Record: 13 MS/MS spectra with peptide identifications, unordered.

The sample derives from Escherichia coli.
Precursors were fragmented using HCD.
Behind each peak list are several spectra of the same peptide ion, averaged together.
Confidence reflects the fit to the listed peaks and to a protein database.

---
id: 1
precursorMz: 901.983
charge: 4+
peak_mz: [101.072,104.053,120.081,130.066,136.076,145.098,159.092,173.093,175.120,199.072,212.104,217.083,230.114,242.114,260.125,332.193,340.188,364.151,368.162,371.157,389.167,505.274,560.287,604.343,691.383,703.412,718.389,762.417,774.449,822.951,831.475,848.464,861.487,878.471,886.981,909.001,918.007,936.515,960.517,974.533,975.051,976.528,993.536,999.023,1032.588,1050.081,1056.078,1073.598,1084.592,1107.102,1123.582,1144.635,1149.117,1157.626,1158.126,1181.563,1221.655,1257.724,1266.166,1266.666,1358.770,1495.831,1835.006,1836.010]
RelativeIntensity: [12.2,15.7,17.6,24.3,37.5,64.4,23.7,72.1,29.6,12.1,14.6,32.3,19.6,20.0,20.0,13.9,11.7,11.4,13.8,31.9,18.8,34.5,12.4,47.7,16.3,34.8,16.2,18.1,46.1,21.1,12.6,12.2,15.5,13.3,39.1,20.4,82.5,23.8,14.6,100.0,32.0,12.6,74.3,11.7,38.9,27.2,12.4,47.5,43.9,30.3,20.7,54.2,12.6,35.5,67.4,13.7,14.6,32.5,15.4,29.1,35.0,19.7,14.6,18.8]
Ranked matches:
* AGTLPSHLAALMQTNINVQTLLTEAILTENRDR, probability 0.90
Modified residues: none; Residues the ladder does not order: A1-T3, L4-A9, A10-L11, T20-L22, T23-E29, N30-D32
Identified fragments: a2+ (101.072) | imm M (104.053) | y1+ (175.120) | b3-H2O+ (212.104) | b3+ (230.114) | y4+ (560.287) | y14++ (822.951) | b9+ (848.464) | y15-NH3++ (878.471) | y15++ (886.981) | y16++ (936.515) | y17++ (993.536) | b11+ (1032.588) | y18++ (1050.081) | y19++ (1107.102) | b22++ (1144.635) | y20-NH3++ (1149.117) | y20++ (1157.626) | y20++ M+1 (1158.126) | y21++ (1221.655)

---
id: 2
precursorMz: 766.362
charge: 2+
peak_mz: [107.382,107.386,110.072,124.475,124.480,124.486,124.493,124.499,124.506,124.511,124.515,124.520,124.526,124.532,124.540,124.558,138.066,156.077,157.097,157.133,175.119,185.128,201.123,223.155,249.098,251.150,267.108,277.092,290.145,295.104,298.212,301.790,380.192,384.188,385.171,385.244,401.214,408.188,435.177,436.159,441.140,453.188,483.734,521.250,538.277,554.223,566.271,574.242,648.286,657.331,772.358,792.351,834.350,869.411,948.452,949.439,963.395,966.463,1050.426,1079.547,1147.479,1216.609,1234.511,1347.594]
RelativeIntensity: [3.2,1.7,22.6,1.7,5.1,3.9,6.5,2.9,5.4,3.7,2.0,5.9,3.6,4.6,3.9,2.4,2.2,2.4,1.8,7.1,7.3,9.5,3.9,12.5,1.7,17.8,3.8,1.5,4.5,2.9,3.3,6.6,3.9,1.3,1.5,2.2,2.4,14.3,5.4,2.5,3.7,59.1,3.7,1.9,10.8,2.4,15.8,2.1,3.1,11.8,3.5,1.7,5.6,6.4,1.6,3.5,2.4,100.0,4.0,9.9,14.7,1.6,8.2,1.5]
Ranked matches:
* ALISPSEGEANQC(cam)R, probability 0.90
Modified residues: carbamidomethylation on C13; Species: Escherichia coli; Residues the ladder does not order: A1-L2, G8-E9, A10-C13
Identified fragments: a2+ (157.133) | y1+ (175.119) | b2+ (185.128) | b3+ (298.212) | b4+ (385.244) | y10++ (574.242) | y5+ (648.286) | y7+ (834.350) | y8+ (963.395) | y9+ (1050.426) | y10+ (1147.479) | y11+ (1234.511) | y12+ (1347.594)
Probably co-isolated: WEHLPPDQQPER [z=2] - y3+ (401.214) | b3+ (453.188) | b4+ (566.271) | y5+ (657.331) | y6+ (772.358) | y7+ (869.411) | y8+ (966.463) | y9+ (1079.547) | y10+ (1216.609)

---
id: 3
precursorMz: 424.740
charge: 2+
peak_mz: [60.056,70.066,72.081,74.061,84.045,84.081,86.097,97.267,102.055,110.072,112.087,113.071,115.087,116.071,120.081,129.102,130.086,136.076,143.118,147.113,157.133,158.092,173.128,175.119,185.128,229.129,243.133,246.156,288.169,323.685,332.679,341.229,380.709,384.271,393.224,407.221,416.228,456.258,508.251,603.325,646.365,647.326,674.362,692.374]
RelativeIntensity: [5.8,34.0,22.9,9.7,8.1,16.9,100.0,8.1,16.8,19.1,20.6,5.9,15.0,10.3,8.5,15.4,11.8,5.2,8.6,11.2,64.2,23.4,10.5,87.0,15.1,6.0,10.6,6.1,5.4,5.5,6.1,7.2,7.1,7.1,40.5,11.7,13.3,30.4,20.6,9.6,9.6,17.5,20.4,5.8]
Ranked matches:
* ALRDFAR, probability 0.99
Modified residues: none; Species: Escherichia coli; Residues the ladder does not order: A1-L2
Identified fragments: imm L/I (86.097) | imm R-NH3 (112.087) | imm F (120.081) | a2+ (157.133) | y1-NH3+ (158.092) | y1+ (175.119) | b2+ (185.128) | y2-NH3+ (229.129) | y2+ (246.156) | y5++ (332.679) | b3+ (341.229) | y6-NH3++ (380.709) | y3+ (393.224) | prec-NH3++ (416.228) | b4+ (456.258) | y4+ (508.251) | b5+ (603.325) | a6+ (646.365) | y5-NH3+ (647.326) | b6+ (674.362)

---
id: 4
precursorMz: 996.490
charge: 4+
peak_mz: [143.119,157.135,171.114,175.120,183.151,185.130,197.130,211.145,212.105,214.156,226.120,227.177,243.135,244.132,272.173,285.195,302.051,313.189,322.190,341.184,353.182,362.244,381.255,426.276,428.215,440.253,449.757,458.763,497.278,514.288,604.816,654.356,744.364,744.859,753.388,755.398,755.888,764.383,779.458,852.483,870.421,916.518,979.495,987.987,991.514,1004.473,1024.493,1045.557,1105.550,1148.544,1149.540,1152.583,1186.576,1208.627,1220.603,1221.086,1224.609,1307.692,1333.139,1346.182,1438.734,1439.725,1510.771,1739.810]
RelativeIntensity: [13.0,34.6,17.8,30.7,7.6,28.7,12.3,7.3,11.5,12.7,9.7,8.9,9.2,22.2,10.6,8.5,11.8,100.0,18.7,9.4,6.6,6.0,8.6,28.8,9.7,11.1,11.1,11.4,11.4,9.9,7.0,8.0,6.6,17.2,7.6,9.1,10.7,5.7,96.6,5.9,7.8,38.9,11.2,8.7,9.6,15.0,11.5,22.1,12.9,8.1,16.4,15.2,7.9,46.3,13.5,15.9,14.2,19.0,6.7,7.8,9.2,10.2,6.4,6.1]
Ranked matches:
* ALQLIEMLN(deam)EHHIHGLMYVDDAMVYEHPTGHVIR, probability 0.90
Modified residues: deamidation on N9; Species: Escherichia coli; Residues the ladder does not order: A1-L2, I5-L8, N9-I13, H14-M17, Y18-V19, P28-I33
Identified fragments: internal-GL-CO (143.119) | a2+ (157.135) | internal-GL (171.114) | y1+ (175.120) | b2+ (185.130) | internal-LI (227.177) | internal-IE (243.135) | a3+ (285.195) | b3+ (313.189) | b4+ (426.276) | y8-H2O++ (449.757) | y8++ (458.763) | y9-H2O++ (514.288) | y10++ (604.816) | y11++ (654.356) | y13++ (755.398) | y13++ M+1 (755.888) | y7+ (779.458) | y15++ (870.421) | y8+ (916.518) | b17++ (991.514) | y26+++ (1024.493) | y9+ (1045.557) | y30+++ (1186.576) | y10+ (1208.627) | y21++ (1220.603) | y21++ M+1 (1221.086) | y11+ (1307.692) | y12+ (1438.734) | y12+ M+1 (1439.725) | y15+ (1739.810)

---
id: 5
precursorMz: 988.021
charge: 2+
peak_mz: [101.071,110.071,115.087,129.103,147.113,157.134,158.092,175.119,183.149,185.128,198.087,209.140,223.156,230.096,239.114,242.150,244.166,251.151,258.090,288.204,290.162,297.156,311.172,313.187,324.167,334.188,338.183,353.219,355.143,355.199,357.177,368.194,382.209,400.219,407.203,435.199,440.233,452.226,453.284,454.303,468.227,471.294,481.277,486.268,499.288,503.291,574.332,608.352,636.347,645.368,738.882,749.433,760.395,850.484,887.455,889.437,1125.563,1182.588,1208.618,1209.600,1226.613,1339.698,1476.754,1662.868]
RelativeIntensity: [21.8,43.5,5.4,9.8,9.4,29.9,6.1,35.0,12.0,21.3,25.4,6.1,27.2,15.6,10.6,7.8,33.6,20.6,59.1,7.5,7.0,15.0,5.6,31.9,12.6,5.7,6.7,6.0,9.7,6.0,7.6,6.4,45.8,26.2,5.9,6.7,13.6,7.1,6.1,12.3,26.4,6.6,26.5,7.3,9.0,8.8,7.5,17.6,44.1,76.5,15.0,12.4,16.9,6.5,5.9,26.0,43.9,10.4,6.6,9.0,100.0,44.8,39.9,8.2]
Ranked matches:
* AIQSVHITHVEDAANTLR, probability 0.99
Modified residues: none; Species: Escherichia coli; Residues the ladder does not order: A1-I2, H9-V10, N15-T16
Identified fragments: imm Q (101.071) | imm H (110.071) | a2+ (157.134) | y1-NH3+ (158.092) | y1+ (175.119) | b2+ (185.128) | internal-HI-CO (223.156) | internal-TH (239.114) | internal-IQ (242.150) | internal-HI (251.151) | y2+ (288.204) | b3+ (313.187) | internal-SVH (324.167) | internal-THV (338.183) | b4-H2O+ (382.209) | b4+ (400.219) | internal-QSVH (452.226) | a5+ (471.294) | b5-H2O+ (481.277) | y4-NH3+ (486.268) | b5+ (499.288) | y4+ (503.291) | y5+ (574.332) | a6+ (608.352) | b6+ (636.347) | y6+ (645.368) | y13++ (738.882) | b7+ (749.433) | y7+ (760.395) | b8+ (850.484) | y16-NH3++ (887.455) | y8+ (889.437) | y10+ (1125.563) | y11+ (1226.613) | y12+ (1339.698) | y13+ (1476.754) | y15+ (1662.868)

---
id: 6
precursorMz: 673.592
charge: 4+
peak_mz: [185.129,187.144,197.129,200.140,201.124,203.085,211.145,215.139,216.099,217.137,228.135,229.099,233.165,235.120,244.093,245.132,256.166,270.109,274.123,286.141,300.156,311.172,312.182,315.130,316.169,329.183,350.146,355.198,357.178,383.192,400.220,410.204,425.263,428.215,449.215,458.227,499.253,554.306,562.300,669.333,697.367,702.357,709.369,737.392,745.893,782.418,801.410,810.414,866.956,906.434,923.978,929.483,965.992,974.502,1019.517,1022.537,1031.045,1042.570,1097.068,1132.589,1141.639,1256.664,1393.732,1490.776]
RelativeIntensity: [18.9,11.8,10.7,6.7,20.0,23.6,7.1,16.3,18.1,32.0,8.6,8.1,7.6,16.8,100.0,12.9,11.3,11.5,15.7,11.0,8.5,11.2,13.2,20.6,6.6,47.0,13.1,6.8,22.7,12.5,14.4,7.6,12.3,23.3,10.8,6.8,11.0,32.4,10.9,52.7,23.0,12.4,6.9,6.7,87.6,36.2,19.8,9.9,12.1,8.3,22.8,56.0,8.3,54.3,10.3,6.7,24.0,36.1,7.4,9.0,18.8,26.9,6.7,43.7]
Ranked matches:
* AGDLAAMLTN(deam)LEPHDVLFIDEIHR, probability 0.99
Modified residues: deamidation on N10; Species: Escherichia coli; Residues the ladder does not order: A1-D3, M7-N10, H23-R24
Identified fragments: internal-LA (185.129) | internal-LT-CO (187.144) | internal-LT-H2O (197.129) | internal-AM (203.085) | internal-LT (215.139) | a3+ (216.099) | internal-ML-CO (217.137) | internal-PH (235.120) | b3+ (244.093) | internal-ML (245.132) | internal-LAA (256.166) | internal-AAM (274.123) | internal-GDL (286.141) | internal-DLA (300.156) | y2+ (312.182) | internal-AML (316.169) | a4+ (329.183) | internal-PHD (350.146) | b4+ (357.178) | a5+ (400.220) | b5-H2O+ (410.204) | y3+ (425.263) | b5+ (428.215) | internal-PHDV (449.215) | b6+ (499.253) | y4+ (554.306) | internal-PHDVL (562.300) | y5+ (669.333) | y11++ (697.367) | internal-PHDVLF (709.369) | y12++ (745.893) | y6+ (782.418) | y13-H2O++ (801.410) | y13++ (810.414) | y14++ (866.956) | y7+ (929.483) | y16-H2O++ (965.992) | y17-H2O++ (1022.537) | y8+ (1042.570) | y9+ (1141.639) | y10+ (1256.664) | y11+ (1393.732) | y12+ (1490.776)

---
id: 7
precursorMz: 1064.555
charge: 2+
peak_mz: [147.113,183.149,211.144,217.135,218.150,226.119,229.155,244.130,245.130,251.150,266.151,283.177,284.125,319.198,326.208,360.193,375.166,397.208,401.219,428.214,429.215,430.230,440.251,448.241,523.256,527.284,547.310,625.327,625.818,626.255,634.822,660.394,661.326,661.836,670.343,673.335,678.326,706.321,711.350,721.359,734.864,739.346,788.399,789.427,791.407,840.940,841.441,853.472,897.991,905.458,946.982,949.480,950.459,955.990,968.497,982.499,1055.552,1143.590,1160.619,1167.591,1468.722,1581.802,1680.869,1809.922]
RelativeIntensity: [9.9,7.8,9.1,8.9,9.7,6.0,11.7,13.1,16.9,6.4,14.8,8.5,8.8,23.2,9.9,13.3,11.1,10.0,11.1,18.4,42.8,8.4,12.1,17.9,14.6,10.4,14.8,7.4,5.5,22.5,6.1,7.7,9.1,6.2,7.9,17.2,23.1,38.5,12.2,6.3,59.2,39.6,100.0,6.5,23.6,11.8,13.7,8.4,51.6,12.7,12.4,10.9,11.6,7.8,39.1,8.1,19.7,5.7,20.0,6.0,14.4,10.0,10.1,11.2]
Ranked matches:
* AFDHRLIDQATAEIVETAK, probability 0.99
Modified residues: none; Species: Escherichia coli; Residues the ladder does not order: A1-D3, H4-I7, Q9-A10
Identified fragments: y1+ (147.113) | y2+ (218.150) | internal-ATA-H2O (226.119) | internal-ATA (244.130) | y3+ (319.198) | internal-IDQA (428.214) | y4-H2O+ (430.230) | y4+ (448.241) | y5+ (547.310) | b11-H2O++ (625.818) | b11++ (634.822) | y6+ (660.394) | b12++ (670.343) | b13++ (734.864) | b14++ (791.407) | b15++ (840.940) | b15++ M+1 (841.441) | b7+ (853.472) | y16++ (897.991) | b16++ (905.458) | b17-H2O++ (946.982) | b17++ (955.990) | b8+ (968.497) | b18-H2O++ (982.499) | prec-H2O++ (1055.552) | y11-NH3+ (1143.590) | y11+ (1160.619) | b10+ (1167.591) | b13+ (1468.722) | b14+ (1581.802) | b15+ (1680.869) | b16+ (1809.922)

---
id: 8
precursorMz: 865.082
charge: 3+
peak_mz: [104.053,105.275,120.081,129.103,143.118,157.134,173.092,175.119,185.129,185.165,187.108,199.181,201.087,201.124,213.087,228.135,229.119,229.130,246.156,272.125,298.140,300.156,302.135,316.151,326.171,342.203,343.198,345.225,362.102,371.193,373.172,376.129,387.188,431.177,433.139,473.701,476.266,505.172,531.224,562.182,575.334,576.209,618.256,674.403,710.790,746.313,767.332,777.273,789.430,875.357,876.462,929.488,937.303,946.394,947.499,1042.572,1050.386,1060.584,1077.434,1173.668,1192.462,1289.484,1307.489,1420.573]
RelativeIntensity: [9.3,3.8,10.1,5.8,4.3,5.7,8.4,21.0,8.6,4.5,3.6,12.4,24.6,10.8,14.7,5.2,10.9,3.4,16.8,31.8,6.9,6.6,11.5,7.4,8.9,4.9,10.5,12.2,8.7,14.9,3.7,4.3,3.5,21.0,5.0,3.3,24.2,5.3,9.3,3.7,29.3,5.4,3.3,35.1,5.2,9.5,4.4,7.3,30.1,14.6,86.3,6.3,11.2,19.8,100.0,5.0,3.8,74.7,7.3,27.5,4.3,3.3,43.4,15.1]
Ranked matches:
* AEAVC(cam)SQEAMDDIILASDVVMVAR, probability 0.99
Modified residues: carbamidomethylation on C5; Residues the ladder does not order: A1-E2
Identified fragments: imm M (104.053) | internal-LA-CO (157.134) | a2+ (173.092) | y1+ (175.119) | internal-LA (185.129) | b2+ (201.087) | internal-DI-CO (201.124) | internal-DI (229.119) | y2-NH3+ (229.130) | y2+ (246.156) | b3+ (272.125) | internal-EAV (300.156) | internal-SDV (302.135) | internal-DII (342.203) | a4+ (343.198) | y3+ (345.225) | internal-MDD (362.102) | b4+ (371.193) | internal-ASDV (373.172) | internal-C(cam)SQ (376.129) | internal-LASD (387.188) | internal-AMDD (433.139) | y4+ (476.266) | internal-C(cam)SQE (505.172) | b5+ (531.224) | y5+ (575.334) | b6+ (618.256) | y6+ (674.403) | b7+ (746.313) | y7+ (789.430) | b8+ (875.357) | y8+ (876.462) | y9-H2O+ (929.488) | b9+ (946.394) | y9+ (947.499) | y10-H2O+ (1042.572) | y10+ (1060.584) | b10+ (1077.434) | y11+ (1173.668) | b11+ (1192.462) | b12-H2O+ (1289.484) | b12+ (1307.489) | b13+ (1420.573)

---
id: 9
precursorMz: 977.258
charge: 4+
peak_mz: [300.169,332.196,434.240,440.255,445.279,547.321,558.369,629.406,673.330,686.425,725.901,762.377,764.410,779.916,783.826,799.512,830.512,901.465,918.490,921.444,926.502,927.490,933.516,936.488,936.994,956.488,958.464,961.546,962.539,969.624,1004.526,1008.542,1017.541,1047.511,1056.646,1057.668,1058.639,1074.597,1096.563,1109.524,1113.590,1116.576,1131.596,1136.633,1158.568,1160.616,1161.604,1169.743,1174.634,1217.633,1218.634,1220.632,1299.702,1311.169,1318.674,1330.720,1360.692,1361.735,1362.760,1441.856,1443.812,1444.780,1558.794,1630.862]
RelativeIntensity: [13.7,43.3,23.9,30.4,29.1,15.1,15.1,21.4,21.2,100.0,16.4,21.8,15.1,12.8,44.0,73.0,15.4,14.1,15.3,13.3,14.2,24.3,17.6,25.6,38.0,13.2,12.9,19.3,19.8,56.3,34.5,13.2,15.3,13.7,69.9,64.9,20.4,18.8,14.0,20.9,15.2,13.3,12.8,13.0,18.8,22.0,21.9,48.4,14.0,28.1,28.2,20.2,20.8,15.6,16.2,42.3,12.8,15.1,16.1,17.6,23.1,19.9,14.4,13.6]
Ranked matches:
* AGTVVAAHPDALGIIDVGNAGM(ox)ASGGM(ox)GDVLSGIIGALLGQK, probability 0.90
Modified residues: oxidation on M22 and oxidation on M27; Residues the ladder does not order: A1-G13, I14-G25, G26-V30, G33-I34, G40-K42
Identified fragments: y3+ (332.196) | y4+ (445.279) | y5+ (558.369) | y6+ (629.406) | y7+ (686.425) | y8+ (799.512) | b10-H2O+ (901.465) | y10+ (969.624) | y11+ (1056.646) | y24-NH3++ (1116.576) | b25++ (1131.596) | b13+ (1160.616) | b13+ M+1 (1161.604) | y12+ (1169.743)

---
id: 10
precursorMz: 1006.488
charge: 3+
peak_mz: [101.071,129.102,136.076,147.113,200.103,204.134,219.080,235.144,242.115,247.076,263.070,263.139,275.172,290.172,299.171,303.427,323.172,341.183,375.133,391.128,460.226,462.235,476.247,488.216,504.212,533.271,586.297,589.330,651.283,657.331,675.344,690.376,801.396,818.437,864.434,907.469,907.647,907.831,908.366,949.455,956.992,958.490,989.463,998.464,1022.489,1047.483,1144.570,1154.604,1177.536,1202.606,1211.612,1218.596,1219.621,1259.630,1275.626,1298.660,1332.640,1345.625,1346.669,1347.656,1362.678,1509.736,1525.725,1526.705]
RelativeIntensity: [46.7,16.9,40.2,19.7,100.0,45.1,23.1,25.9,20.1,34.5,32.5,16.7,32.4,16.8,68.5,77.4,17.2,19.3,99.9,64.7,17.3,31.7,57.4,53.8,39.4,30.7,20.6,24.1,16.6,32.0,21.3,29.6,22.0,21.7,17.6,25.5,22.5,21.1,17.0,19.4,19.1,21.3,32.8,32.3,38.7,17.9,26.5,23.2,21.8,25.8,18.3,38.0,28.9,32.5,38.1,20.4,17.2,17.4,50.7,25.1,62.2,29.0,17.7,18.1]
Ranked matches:
* AATFYTHTKDMQLYSGPVGMQTLSNAGK, probability 0.90
Modified residues: none; Residues the ladder does not order: A1-L13, P17-M20, S24-N25
Identified fragments: imm Q (101.071) | y1-H2O+ (129.102) | imm Y (136.076) | y1+ (147.113) | y2+ (204.134) | internal-SGP (242.115) | y3+ (275.172) | internal-SGPV (341.183) | internal-DMQ (375.133) | y5+ (476.247) | internal-DMQL (488.216) | y6+ (589.330) | y7+ (690.376) | y8+ (818.437) | y10-NH3+ (989.463) | y12+ (1202.606) | y13+ (1259.630) | y14+ (1346.669) | y14+ M+1 (1347.656) | y15+ (1509.736)

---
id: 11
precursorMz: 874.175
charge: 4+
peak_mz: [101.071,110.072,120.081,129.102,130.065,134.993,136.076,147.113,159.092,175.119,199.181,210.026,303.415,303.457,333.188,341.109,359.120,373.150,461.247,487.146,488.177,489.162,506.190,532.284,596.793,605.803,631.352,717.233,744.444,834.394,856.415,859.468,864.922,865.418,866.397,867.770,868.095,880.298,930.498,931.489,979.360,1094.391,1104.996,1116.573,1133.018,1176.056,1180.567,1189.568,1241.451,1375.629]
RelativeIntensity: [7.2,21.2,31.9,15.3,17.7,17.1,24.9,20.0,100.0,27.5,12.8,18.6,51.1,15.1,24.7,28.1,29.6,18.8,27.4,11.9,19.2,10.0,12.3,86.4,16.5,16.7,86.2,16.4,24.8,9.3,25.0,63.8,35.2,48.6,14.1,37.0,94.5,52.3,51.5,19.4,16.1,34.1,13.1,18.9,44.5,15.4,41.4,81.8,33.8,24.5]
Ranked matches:
* AGTVRDDAGSLGGYM(ox)NLTHTSSGLWADIVAQGTR, probability 0.90
Modified residues: oxidation on M15; Residues the ladder does not order: G2-G23, G32-T33
Identified fragments: a2+ (101.071) | imm H (110.072) | imm Y (136.076) | imm W (159.092) | y1+ (175.119) | y3+ (333.188) | internal-DDAG (359.120) | internal-WAD (373.150) | y4+ (461.247) | y5+ (532.284) | y6+ (631.352) | y7+ (744.444) | y33++++ (856.415) | y8+ (859.468) | y9+ (930.498) | y9+ M+1 (931.489) | y10+ (1116.573) | b23++ (1133.018) | b24-H2O++ (1180.567) | b24++ (1189.568) | b27++ (1375.629)

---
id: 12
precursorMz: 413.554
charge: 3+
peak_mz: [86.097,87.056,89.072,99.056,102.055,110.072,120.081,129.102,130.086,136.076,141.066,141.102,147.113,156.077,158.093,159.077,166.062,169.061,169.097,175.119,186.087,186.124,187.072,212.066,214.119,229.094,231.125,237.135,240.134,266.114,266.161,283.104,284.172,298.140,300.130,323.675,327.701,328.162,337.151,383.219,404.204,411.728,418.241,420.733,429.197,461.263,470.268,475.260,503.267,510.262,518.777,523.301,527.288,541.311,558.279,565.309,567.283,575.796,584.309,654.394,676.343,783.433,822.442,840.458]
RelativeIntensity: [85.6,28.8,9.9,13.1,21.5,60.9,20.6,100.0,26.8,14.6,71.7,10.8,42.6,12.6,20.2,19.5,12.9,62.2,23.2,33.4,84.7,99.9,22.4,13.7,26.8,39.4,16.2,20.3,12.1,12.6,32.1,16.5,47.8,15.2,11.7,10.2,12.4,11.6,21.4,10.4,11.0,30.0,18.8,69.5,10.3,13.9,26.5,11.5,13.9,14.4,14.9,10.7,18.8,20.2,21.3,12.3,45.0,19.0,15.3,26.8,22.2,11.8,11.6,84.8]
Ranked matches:
* ANNVGELEKHK, probability 0.99
Modified residues: none; Species: Escherichia coli; Residues the ladder does not order: E8-K9
Identified fragments: imm L/I (86.097) | imm N (87.056) | imm E (102.055) | imm H (110.072) | y1-H2O+ (129.102) | y1-NH3+ (130.086) | y1+ (147.113) | a2+ (158.093) | internal-GE-CO (159.077) | b2-NH3+ (169.061) | b2+ (186.087) | internal-NV-CO (186.124) | internal-GE (187.072) | internal-NV (214.119) | internal-NN (229.094) | y2-H2O+ (266.161) | b3-NH3+ (283.104) | y2+ (284.172) | b3+ (300.130) | y5++ (327.701) | internal-NNV (328.162) | y6-H2O++ (383.219) | y7-H2O++ (411.728) | y7++ (420.733) | internal-GELE (429.197) | y8-H2O++ (461.263) | y8++ (470.268) | y9-NH3++ (518.777) | y4-H2O+ (523.301) | y9++ (527.288) | y4+ (541.311) | y10-NH3++ (575.796) | y10++ (584.309) | y5+ (654.394) | y6+ (783.433) | y7-H2O+ (822.442) | y7+ (840.458)

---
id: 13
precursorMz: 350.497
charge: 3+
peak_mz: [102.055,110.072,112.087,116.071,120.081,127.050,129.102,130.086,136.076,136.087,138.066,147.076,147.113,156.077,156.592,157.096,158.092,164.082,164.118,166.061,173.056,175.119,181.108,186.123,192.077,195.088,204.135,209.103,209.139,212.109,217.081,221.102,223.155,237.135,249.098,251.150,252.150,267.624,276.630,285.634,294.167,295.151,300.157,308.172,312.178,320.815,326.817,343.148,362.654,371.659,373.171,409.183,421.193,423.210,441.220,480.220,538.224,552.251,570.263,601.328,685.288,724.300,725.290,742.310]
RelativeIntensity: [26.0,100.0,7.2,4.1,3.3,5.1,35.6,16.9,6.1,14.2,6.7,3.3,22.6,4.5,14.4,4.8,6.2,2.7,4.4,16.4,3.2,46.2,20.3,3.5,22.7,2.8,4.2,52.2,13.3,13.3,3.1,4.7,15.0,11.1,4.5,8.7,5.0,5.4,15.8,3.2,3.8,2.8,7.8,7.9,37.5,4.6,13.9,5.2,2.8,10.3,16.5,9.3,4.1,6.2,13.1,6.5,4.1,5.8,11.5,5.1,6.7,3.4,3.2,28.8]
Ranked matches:
* AHVGDEEHR, probability 0.99
Modified residues: none; Species: Escherichia coli; Residues the ladder does not order: none
Identified fragments: imm E (102.055) | imm H (110.072) | imm R-NH3 (112.087) | internal-VG-CO (129.102) | y2++ (156.592) | internal-VG (157.096) | y1-NH3+ (158.092) | internal-GD (173.056) | y1+ (175.119) | a2+ (181.108) | b2+ (209.103) | internal-HV-CO (209.139) | y3-H2O++ (212.109) | internal-HV (237.135) | y4-H2O++ (276.630) | y4++ (285.634) | y2-H2O+ (294.167) | y2-NH3+ (295.151) | b3+ (308.172) | y2+ (312.178) | y8+++ (326.817) | y5++ (343.148) | y6-H2O++ (362.654) | y6++ (371.659) | internal-HVGD (409.183) | y7++ (421.193) | y3-H2O+ (423.210) | y3+ (441.220) | b5+ (480.220) | y4-H2O+ (552.251) | y4+ (570.263) | y5+ (685.288) | y6-H2O+ (724.300) | y6-NH3+ (725.290) | y6+ (742.310)